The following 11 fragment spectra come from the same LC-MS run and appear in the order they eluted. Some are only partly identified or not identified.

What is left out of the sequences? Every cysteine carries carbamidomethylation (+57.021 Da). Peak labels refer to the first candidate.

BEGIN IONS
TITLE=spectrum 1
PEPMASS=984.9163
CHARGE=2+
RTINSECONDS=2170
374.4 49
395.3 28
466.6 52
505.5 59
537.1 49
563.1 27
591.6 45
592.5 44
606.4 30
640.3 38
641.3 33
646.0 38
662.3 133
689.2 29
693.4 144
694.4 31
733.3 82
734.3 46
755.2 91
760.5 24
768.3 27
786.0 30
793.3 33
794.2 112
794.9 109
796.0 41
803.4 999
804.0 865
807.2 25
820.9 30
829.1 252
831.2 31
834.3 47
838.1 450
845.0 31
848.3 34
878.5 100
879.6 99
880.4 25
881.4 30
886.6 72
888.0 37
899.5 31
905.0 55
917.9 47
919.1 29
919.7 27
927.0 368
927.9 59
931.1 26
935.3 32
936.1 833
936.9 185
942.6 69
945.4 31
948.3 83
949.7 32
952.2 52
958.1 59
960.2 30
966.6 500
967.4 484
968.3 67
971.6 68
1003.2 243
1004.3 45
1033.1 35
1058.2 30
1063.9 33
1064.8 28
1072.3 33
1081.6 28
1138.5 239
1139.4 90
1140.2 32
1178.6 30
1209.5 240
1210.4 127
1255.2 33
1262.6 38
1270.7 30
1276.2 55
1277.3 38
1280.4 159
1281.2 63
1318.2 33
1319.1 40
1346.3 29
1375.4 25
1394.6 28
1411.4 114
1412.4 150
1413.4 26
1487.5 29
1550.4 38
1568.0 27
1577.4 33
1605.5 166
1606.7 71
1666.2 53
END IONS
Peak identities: 803.4: y16²⁺; 936.1: precursor-H3PO4²⁺; 966.6: y9; 838.1: y17-H3PO4²⁺; 1003.2: b10; 1209.5: y12; 1138.5: y11; 1605.5: y16; 1280.4: y13; 693.4: y6; 662.3: b7-H3PO4; 1210.4: y12 M+1; 1411.4: y14; 794.2: y16-H2O²⁺; 755.2: y15²⁺; 1139.4: y11 M+1; 948.3: y9-H2O; 733.3: b8-H3PO4; 734.3: b8-H3PO4 M+1; 1004.3: b10 M+1; 1262.6: y13-H2O; 1072.3: b11-H2O; 694.4: y6 M+1; 831.2: b8; 1178.6: b13-H3PO4; 606.4: y5; 689.2: b6; 1394.6: y14-NH3
Peptide matches:
1. VPS[+79.9663]PPMAAGDSGESTMAQR (secure)
Modified residues: phosphorylation on S3
Molecular formula: C76H126N23O32PS2
Mass error: +3.2 ppm
Source protein: EF-hand calcium-binding domain-containing protein 6 (Efcab6, Q6P1E8)
Position in protein: 1263-1281
Neutral mass: 1967.818 Da

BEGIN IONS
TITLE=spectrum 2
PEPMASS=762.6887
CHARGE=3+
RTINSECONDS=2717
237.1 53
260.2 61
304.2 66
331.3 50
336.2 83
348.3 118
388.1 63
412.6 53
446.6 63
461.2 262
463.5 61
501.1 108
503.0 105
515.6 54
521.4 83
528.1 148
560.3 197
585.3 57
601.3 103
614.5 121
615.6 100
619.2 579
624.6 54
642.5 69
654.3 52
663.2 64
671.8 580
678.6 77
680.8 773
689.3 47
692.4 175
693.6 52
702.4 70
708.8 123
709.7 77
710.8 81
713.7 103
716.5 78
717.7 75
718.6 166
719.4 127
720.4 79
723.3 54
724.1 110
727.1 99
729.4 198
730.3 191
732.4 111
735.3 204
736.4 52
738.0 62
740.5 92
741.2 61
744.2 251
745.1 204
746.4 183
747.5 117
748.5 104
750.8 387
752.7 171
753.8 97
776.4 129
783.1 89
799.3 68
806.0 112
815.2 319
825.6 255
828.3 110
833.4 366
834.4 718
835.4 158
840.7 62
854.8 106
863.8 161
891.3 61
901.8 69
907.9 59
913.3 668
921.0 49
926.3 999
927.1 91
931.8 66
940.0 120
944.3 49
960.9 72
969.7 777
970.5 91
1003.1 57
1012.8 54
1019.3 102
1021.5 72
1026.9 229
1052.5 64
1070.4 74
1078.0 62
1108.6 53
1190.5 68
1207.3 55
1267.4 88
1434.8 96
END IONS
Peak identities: 926.3: b9; 969.7: b19²⁺; 680.8: y13²⁺; 834.4: y16²⁺; 913.3: b18²⁺; 671.8: y13-H2O²⁺; 619.2: b6; 750.8: b16-H3PO4²⁺; 833.4: y8; 815.2: b17-H3PO4²⁺; 461.2: y4; 1026.9: b20²⁺; 560.3: y5; 863.8: b17²⁺; 528.1: b11-H3PO4²⁺; 776.4: y7; 828.3: b9-H3PO4; 854.8: b17-H2O²⁺; 727.1: b14²⁺; 927.1: b9 M+1; 1267.4: b12; 1070.4: b21²⁺; 1021.5: b21-H3PO4²⁺; 960.9: b19-H2O²⁺; 799.3: b16²⁺; 585.3: b12-H3PO4²⁺; 921.0: b19-H3PO4²⁺; 944.3: y9-H2O; 689.3: y6
Peptide matches:
1. SPGS[+79.9663]PLPPLPEDGEGSEVINSK (uncertain)
2. S[+79.9663]PGSPLPPLPEDGEGSEVINSK (uncertain)
The peaks do not settle the modification site.
Source protein: Protein lin-37 homolog (Lin37, Q9D8N6)
Position in protein: 135-156
Neutral mass: 2285.044 Da

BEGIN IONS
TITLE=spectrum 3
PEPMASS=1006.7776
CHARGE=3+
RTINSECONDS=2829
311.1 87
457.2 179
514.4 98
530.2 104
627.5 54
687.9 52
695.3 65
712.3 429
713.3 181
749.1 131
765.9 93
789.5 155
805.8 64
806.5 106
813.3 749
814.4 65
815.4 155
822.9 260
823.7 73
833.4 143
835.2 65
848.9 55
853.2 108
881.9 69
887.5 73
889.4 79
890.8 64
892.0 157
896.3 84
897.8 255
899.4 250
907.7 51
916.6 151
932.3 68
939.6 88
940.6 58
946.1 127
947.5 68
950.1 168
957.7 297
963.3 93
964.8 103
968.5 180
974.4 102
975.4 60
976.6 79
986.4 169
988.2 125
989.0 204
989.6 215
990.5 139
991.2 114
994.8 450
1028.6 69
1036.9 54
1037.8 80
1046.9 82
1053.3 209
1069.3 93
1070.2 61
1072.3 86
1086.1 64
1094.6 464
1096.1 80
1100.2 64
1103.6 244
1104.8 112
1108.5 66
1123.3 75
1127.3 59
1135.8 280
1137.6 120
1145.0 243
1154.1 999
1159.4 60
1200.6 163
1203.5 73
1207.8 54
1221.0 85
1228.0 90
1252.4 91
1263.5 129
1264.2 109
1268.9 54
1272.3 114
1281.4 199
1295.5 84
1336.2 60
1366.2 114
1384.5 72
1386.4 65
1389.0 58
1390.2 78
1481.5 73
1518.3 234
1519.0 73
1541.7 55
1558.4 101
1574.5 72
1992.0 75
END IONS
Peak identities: 1154.1: b21²⁺; 813.3: y8; 1094.6: b20-H2O²⁺; 712.3: y7; 1135.8: y22²⁺; 899.4: y18²⁺; 1103.6: b20²⁺; 1145.0: b21-H2O²⁺; 1518.3: b13; 1281.4: b24²⁺ or b25-H3PO4²⁺; 713.3: y7 M+1; 457.2: y4; 950.1: y19²⁺; 815.4: y16²⁺; 749.1: b6; 1104.8: b21-H3PO4²⁺; 806.5: y16-H2O²⁺; 974.4: precursor-H3PO4³⁺; 514.4: y10²⁺; 896.3: b7; 1046.9: b19²⁺; 1037.8: b19-H2O²⁺; 1123.3: b10-H3PO4; 1203.5: b10-H2O; 947.5: b18-H3PO4²⁺; 814.4: y8 M+1
Peptide matches:
1. VEFDEEFS[+79.9663]GTPAEGTGEETLTPSAPVNK (uncertain)
2. VEFDEEFSGT[+79.9663]PAEGTGEETLTPSAPVNK (outside chance)
The peaks do not settle the modification site.
Source protein: DNA topoisomerase 2-beta (Top2b, Q64511)
Position in protein: 1260-1287
Neutral mass: 3017.311 Da

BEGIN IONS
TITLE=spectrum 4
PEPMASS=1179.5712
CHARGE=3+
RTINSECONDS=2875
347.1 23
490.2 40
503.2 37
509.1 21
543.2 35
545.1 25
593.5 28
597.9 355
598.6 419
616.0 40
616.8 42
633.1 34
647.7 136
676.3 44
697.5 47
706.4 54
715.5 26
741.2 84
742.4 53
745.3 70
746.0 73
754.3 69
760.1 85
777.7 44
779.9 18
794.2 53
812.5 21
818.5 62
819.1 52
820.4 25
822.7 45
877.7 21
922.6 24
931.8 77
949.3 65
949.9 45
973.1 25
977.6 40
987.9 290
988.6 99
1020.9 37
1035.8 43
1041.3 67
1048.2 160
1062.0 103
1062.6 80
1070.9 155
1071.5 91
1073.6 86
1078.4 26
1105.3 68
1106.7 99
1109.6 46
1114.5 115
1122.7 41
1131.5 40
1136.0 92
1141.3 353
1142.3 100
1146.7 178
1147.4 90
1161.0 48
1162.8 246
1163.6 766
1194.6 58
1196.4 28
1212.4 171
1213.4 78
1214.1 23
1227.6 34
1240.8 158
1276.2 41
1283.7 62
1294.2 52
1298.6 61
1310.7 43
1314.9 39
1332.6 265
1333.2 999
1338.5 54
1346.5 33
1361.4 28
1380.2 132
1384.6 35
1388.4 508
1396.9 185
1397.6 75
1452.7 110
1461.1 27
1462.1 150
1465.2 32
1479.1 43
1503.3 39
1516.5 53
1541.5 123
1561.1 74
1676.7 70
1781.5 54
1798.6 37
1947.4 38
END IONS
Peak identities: 1163.6: y22²⁺; 597.9: y11²⁺; 987.9: y19²⁺; 1332.6: y25²⁺; 1396.9: y26²⁺; 1212.4: b11; 1070.9: y20²⁺; 647.7: y12²⁺; 1114.5: y21²⁺ or y22-H3PO4²⁺; 1452.7: y27-NH3²⁺ or y27-H2O²⁺; 1062.0: y20-H2O²⁺; 1136.0: y32-H2O³⁺; 1213.4: b11 M+1; 1561.1: y29²⁺; 745.3: b7; 1283.7: y25-H3PO4²⁺; 1298.6: b24²⁺; 715.5: y7; 545.1: b5; 812.5: y8
Peptide matches:
1. [+42.0106]-ASSEQAEQPNQPSS[+79.9663]PPGSENVVPREPLIATAVK (probable)
2. [+42.0106]-ASSEQAEQPNQPS[+79.9663]SPPGSENVVPREPLIATAVK (outside chance)
The peaks do not settle the modification site.
Modified residues: acetylation on the N-terminus and phosphorylation on S14
Molecular formula: C147H239N42O57P
Mass error: +2.4 ppm
Source protein: Peroxisomal membrane protein PEX14 (Pex14, Q9R0A0)
Position in protein: 2-34
Neutral mass: 3535.692 Da

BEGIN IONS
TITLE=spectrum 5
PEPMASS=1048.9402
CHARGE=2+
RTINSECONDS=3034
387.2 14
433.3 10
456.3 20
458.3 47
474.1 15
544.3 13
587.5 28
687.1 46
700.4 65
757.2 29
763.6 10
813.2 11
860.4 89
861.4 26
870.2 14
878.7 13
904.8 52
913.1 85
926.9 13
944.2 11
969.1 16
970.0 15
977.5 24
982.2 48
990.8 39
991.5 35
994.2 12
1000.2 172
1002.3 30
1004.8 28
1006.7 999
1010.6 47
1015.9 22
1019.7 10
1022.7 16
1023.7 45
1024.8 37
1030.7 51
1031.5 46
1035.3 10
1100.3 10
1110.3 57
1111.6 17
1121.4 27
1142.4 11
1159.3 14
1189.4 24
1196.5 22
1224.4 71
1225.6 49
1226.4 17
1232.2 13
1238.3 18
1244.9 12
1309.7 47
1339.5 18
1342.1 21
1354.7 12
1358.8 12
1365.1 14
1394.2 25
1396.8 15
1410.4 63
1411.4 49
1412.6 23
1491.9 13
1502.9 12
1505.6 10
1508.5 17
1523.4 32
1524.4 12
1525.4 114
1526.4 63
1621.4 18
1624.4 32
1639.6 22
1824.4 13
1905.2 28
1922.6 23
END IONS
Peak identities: 1000.2: precursor-H3PO4²⁺; 1525.4: y13; 860.4: y7; 913.1: y16-H2O²⁺; 1224.4: y10; 700.4: y6; 1526.4: y13 M+1; 1410.4: y12; 1110.3: y9; 1411.4: y12 M+1; 458.3: y4; 687.1: b6; 1624.4: y14; 861.4: y7 M+1; 1922.6: b17; 1639.6: b14; 474.1: b5-H3PO4
Peptide matches:
1. S[+79.9663]SSMVDGENSYCLEAIVR (uncertain)
2. SSS[+79.9663]MVDGENSYCLEAIVR (outside chance)
3. SS[+79.9663]SMVDGENSYCLEAIVR (outside chance)
The peaks do not settle the modification site.
Source protein: Unconventional myosin-Vb (Myo5b, P21271)
Position in protein: 1612-1629
Neutral mass: 2095.866 Da

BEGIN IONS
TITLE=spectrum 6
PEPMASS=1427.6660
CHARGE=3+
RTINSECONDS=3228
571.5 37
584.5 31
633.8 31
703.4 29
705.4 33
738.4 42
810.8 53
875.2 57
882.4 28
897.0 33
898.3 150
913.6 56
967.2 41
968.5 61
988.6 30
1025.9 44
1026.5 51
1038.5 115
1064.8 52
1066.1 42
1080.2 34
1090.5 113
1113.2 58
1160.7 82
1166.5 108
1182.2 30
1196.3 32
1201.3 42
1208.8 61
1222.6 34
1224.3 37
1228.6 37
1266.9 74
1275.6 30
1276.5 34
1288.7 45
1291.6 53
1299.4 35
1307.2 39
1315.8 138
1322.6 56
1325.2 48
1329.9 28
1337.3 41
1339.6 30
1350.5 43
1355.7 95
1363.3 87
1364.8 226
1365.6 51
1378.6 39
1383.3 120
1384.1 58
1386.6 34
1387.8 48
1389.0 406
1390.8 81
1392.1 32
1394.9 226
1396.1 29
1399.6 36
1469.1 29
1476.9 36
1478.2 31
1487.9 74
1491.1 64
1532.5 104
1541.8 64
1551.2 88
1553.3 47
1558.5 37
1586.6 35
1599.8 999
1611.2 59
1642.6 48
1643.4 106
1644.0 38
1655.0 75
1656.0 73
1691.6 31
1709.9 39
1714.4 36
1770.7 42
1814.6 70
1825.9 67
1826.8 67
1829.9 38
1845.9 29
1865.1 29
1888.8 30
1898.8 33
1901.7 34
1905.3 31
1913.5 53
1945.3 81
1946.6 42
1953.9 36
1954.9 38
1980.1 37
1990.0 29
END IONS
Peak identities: 1599.8: y29²⁺; 1394.9: precursor-H3PO4³⁺; 1364.8: y25²⁺; 1315.8: y25-H3PO4²⁺ or y24²⁺; 1038.5: y19²⁺; 1166.5: y11; 1355.7: y25-H2O²⁺; 1551.2: y28²⁺; 1814.6: y33²⁺; 1714.4: y31²⁺
Peptide matches:
1. SSS[+79.9663]PTNSLTQPIEMPTLSSS[+79.9663]PTEERPTVGPGQQDNPLLK (outside chance)
2. S[+79.9663]SSPTNSLTQPIEMPTLSSS[+79.9663]PTEERPTVGPGQQDNPLLK (outside chance)
3. SS[+79.9663]SPTNSLTQPIEMPTLSSS[+79.9663]PTEERPTVGPGQQDNPLLK (outside chance)
4. SSS[+79.9663]PTNSLTQPIEMPTLSS[+79.9663]SPTEERPTVGPGQQDNPLLK (outside chance)
The peaks do not settle the modification site.
Neutral mass: 4279.976 Da

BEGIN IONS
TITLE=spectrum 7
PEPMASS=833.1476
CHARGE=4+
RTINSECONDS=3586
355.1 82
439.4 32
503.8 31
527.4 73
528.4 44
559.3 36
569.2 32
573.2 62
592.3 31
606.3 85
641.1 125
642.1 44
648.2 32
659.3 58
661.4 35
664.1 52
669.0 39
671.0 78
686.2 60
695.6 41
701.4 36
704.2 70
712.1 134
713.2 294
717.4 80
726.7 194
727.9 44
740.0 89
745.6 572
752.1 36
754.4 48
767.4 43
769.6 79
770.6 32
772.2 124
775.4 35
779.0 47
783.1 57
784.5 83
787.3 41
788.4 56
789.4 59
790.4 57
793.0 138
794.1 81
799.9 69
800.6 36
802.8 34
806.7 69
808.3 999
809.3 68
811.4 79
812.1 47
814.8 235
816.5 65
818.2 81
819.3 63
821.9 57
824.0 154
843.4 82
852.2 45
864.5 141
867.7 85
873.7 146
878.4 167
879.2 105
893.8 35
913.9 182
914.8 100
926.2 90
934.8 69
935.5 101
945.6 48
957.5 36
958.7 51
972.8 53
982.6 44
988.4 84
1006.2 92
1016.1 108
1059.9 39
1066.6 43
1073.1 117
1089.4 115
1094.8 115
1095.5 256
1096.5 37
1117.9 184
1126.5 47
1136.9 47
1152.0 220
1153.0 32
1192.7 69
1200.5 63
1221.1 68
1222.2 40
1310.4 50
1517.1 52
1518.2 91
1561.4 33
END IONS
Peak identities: 808.3: precursor-H3PO4⁴⁺; 745.6: y22³⁺; 1095.5: b11 or b23²⁺; 726.7: y21³⁺; 1117.9: y22²⁺; 913.9: y18²⁺; 878.4: y17²⁺; 793.0: y24³⁺; 712.1: b7; 641.1: b6; 1089.4: y21²⁺; 935.5: b9-H2O; 1006.2: y20²⁺ or b10-H2O; 606.3: y11²⁺; 1059.9: b22²⁺; 957.5: y19²⁺
Peptide matches:
1. [+42.0106]-ADEVALALQAAGS[+79.9663]PSAAAAMEAASQPADEPLRK (probable)
Modified residues: acetylation on the N-terminus and phosphorylation on S13
Molecular formula: C137H226N39O53PS
Mass error: -1.0 ppm
Source protein: NAD-dependent protein deacetylase sirtuin-1 (Sirt1, Q923E4)
Position in protein: 2-34
Neutral mass: 3328.561 Da

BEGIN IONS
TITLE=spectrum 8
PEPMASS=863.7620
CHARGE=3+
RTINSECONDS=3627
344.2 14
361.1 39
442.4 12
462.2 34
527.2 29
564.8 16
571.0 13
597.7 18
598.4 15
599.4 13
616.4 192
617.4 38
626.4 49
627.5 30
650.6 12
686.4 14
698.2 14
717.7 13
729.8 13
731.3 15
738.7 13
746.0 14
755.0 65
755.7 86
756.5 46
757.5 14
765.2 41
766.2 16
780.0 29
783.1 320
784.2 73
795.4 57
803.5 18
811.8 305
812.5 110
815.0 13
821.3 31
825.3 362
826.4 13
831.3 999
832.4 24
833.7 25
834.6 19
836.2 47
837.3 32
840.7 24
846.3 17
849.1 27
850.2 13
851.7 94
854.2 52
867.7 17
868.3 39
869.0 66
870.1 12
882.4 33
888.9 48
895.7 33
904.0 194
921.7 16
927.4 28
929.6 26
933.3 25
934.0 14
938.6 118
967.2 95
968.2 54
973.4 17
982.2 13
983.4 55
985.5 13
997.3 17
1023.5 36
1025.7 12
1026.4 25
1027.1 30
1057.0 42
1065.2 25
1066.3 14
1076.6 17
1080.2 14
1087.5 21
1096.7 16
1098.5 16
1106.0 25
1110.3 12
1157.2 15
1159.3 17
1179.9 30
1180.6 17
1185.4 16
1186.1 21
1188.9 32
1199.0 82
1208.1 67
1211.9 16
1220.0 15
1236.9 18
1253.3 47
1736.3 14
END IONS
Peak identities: 831.3: precursor-H3PO4³⁺; 783.1: y6; 811.8: b15²⁺; 904.0: b17²⁺; 616.4: y5; 938.6: b18-H3PO4²⁺; 967.2: y8; 755.7: b14²⁺; 1199.0: b22-H2O²⁺; 784.2: y6 M+1; 1208.1: b22²⁺; 795.4: b8-NH3; 968.2: y8 M+1; 854.2: y7; 626.4: b6; 836.2: y7-H2O; 1253.3: b12; 765.2: y6-H2O; 868.3: b16²⁺; 361.1: y2; 617.4: y5 M+1; 462.2: y3; 837.3: y7-H2O M+1; 1188.9: y21²⁺; 1027.1: b19-H2O²⁺; 1179.9: y21-H2O²⁺; 527.2: b5; 927.4: b9; 933.3: y17-H3PO4²⁺; 1106.0: b21-H2O²⁺; 1026.4: b10; 1087.5: y19-H2O²⁺; 766.2: y6-H2O M+1
Peptide matches:
1. VLANEVGEDVNIQQLLAS[+79.9663]PGTWR (secure)
Modified residues: phosphorylation on S18
Molecular formula: C110H178N31O39P
Mass error: +0.2 ppm
Source protein: Coiled-coil domain-containing protein 13 (Ccdc13, D3YV10)
Position in protein: 241-263
Neutral mass: 2588.264 Da

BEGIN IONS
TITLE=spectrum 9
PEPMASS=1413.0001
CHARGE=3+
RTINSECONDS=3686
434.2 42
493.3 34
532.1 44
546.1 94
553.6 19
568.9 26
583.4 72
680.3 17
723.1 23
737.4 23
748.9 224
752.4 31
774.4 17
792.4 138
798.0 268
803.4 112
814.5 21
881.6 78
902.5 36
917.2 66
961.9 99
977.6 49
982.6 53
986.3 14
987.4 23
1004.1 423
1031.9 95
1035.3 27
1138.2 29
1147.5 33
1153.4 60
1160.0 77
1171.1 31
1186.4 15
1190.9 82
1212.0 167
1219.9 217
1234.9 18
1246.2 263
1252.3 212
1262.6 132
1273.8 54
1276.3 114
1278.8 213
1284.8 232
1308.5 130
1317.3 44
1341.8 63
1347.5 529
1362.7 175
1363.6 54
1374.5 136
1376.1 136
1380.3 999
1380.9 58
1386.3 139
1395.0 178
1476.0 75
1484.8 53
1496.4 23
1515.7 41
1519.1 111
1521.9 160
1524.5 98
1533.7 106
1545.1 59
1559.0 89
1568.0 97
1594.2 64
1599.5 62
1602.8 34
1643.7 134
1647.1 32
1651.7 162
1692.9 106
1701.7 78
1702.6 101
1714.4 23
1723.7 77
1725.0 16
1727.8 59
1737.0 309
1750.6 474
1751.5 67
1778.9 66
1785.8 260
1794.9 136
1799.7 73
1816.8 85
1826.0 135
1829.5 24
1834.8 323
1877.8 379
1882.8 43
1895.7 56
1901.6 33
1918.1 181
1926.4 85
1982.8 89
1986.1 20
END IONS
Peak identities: 1380.3: precursor-H3PO4³⁺; 1750.6: y31²⁺; 1004.1: y8; 1834.8: y33²⁺; 798.0: y13²⁺; 748.9: y13-H3PO4²⁺ or y19-H2O³⁺; 1918.1: y35-H2O²⁺; 1651.7: y29²⁺; 792.4: y6; 1826.0: y33-H2O²⁺; 1533.7: b30²⁺; 1702.6: y30²⁺; 961.9: y17-H3PO4²⁺; 546.1: y4; 1982.8: b38-H3PO4²⁺; 1926.4: b37-H3PO4²⁺; 881.6: y14²⁺; 1594.2: y28-H2O²⁺; 1484.8: b30-H3PO4²⁺; 1602.8: y29-H3PO4²⁺; 1829.5: y34-H3PO4²⁺; 987.4: y8-NH3; 737.4: b8; 1714.4: b33-H2O²⁺
Peptide matches:
1. LAEAPSPAPTPSPTPLEDFGLQTSAS[+79.9663]PGRLS[+79.9663]PDFVEELR (favoured)
2. LAEAPSPAPTPS[+79.9663]PTPLEDFGLQTSASPGRLS[+79.9663]PDFVEELR (outside chance)
3. LAEAPSPAPTPSPTPLEDFGLQTS[+79.9663]ASPGRLS[+79.9663]PDFVEELR (outside chance)
The peaks do not settle the modification site.
Neutral mass: 4235.978 Da

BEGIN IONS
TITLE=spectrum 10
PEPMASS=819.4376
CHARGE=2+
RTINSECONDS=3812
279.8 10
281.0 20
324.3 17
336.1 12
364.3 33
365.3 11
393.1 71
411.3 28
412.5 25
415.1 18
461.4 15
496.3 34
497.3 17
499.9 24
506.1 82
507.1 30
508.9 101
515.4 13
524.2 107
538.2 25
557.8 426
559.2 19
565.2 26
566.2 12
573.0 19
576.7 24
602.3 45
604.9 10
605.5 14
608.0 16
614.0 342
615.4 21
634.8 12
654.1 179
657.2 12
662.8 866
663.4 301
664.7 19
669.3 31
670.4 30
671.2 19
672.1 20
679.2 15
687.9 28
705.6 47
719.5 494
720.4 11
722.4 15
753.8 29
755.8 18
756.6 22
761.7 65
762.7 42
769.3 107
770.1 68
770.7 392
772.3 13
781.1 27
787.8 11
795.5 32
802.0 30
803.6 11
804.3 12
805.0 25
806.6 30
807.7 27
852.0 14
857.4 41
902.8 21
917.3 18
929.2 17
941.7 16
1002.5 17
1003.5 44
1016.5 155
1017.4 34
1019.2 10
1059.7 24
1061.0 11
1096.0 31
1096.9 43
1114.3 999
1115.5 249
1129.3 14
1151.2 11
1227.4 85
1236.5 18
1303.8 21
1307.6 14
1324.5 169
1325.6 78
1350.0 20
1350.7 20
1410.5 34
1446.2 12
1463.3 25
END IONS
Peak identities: 1114.3: y9; 662.8: y11²⁺; 719.5: y12²⁺; 557.8: y9²⁺; 770.7: precursor-H3PO4²⁺; 614.0: y11-H3PO4²⁺ or y10²⁺; 1115.5: y9 M+1; 654.1: y11-H2O²⁺ or y11-NH3²⁺; 1324.5: y11; 1016.5: y9-H3PO4; 524.2: b5; 769.3: y6; 508.9: y9-H3PO4²⁺ or y8²⁺; 1227.4: y10; 506.1: b5-H2O; 1325.6: y11 M+1; 393.1: b4-H2O; 602.3: y5; 496.3: a5; 507.1: b5-H2O M+1; 411.3: b4; 565.2: y10-H3PO4²⁺
Peptide matches:
1. ISLPLPTFS[+79.9663]SLNLR (probable)
Modified residues: phosphorylation on S9
Molecular formula: C72H121N18O23P
Mass error: +1.0 ppm
Source protein: Vimentin (Vim, P20152)
Position in protein: 411-424
Neutral mass: 1636.861 Da

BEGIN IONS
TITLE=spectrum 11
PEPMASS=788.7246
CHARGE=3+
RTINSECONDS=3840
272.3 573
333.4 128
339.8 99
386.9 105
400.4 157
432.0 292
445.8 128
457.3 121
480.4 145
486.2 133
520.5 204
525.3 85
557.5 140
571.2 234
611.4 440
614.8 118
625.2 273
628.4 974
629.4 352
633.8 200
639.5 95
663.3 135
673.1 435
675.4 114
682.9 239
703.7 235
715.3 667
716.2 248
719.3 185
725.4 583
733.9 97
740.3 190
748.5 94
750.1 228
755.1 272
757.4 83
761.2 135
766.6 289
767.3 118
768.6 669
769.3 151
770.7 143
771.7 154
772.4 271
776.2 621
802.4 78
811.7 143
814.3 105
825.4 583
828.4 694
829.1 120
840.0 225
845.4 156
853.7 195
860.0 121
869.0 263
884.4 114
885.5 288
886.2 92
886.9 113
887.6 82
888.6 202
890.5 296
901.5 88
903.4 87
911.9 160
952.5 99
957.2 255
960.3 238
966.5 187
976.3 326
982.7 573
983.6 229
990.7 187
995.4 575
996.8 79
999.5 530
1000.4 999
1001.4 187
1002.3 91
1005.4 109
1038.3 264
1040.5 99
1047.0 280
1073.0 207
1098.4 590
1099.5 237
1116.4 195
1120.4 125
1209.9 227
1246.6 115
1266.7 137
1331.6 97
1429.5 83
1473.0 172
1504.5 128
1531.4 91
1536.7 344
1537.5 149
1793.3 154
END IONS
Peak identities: 1000.4: b10-H3PO4; 628.4: y6; 828.4: y8; 768.6: b14²⁺; 715.3: y7; 776.2: b15-H3PO4²⁺; 1098.4: b10; 825.4: b15²⁺; 982.7: b19²⁺; 272.3: y2; 999.5: b9; 629.4: y6 M+1; 1536.7: b14; 1047.0: b20²⁺ or b21-H3PO4²⁺; 869.0: b16²⁺; 716.2: y7 M+1; 1099.5: b10 M+1; 571.2: y5; 888.6: b17-H2O²⁺; 633.8: y12²⁺; 1001.4: b10-H3PO4 M+1; 719.3: b13²⁺; 400.4: y3; 1537.5: b14 M+1; 1266.7: y12; 860.0: b16-H2O²⁺; 457.3: y4; 884.4: b8; 1040.5: y10; 901.5: b9-H3PO4
Peptide matches:
1. TAS[+79.9663]FGNILDVPEIVISGNGQPR (favoured)
2. T[+79.9663]ASFGNILDVPEIVISGNGQPR (outside chance)
The peaks do not settle the modification site.
Source protein: Mitogen-activated protein kinase kinase kinase 7 (Map3k7, Q923A8)
Position in protein: 415-436
Neutral mass: 2363.152 Da

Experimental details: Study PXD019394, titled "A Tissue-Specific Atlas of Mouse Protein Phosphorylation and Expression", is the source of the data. Organism of origin: Mus musculus. The sample: run type: fraction series; material: testis; extract: phosphopeptides, SCX-IMAC enrichment; fraction: 3. Enzymatic digestion was performed using trypsin. The instrument was LTQ Orbitrap, and the fragmentation method was CID. The fragment scans are low resolution (about ±0.5 m/z).